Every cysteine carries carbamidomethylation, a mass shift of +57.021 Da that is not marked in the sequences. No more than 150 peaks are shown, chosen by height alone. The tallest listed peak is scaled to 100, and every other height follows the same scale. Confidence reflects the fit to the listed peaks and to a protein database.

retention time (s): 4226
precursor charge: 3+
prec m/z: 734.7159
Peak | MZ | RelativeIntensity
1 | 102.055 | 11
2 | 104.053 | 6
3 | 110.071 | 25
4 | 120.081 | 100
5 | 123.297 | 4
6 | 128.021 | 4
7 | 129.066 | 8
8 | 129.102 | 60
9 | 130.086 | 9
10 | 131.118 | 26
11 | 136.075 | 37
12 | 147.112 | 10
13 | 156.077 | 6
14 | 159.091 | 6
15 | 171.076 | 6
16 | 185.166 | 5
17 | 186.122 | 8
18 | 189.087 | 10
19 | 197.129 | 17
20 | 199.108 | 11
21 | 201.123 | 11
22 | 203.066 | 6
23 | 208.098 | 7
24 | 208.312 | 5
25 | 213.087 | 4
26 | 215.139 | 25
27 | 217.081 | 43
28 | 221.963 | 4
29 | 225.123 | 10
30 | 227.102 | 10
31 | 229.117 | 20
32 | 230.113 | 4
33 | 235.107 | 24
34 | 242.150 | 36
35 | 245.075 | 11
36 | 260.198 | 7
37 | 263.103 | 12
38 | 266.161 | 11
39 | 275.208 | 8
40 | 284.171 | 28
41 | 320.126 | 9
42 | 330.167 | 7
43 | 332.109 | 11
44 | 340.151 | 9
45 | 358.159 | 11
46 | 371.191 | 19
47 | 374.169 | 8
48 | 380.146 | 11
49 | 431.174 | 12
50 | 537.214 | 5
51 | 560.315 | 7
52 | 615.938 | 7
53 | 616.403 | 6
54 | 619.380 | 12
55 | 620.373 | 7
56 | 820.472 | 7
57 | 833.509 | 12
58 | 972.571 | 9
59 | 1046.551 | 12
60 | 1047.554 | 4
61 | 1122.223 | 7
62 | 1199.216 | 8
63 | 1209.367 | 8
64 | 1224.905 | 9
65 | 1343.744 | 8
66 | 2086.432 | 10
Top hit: TDIVSDEVEEINIEDLIKK
Posterior probability: 0.90
Mods: none
Calculated monoisotopic mass: 2201.1315 Da
Error: -2.5 ppm
Cleavages seen: 7 of 18
Protein match: DNA gyrase subunit A (gyrA, A0AA87NPH2)
Location: 489-507
Observed mass: 2201.126 Da
Order not fixed by the main ion series: T1-D2, V4-V8, E9-I11, N12-E14, D15-I17
Peaks accounted for: 129.102 is y1-H2O, 217.081 is b2, 102.055 is E immonium, 189.087 is a2, 147.112 is y1, 972.571 is y8, 130.086 is y1-NH3, 1343.744 is y11, 275.208 is y2, 330.167 is b3, 616.403 is y5

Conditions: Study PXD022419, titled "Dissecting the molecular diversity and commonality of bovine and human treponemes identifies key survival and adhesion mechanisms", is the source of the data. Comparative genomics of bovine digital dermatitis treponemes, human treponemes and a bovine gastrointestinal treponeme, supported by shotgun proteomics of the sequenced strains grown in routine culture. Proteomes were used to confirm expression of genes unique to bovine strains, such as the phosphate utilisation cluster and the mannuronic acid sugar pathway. Recorded for this sample: material: cell pellet. Proteins were subjected to digestion with trypsin. Acquired on Q Exactive.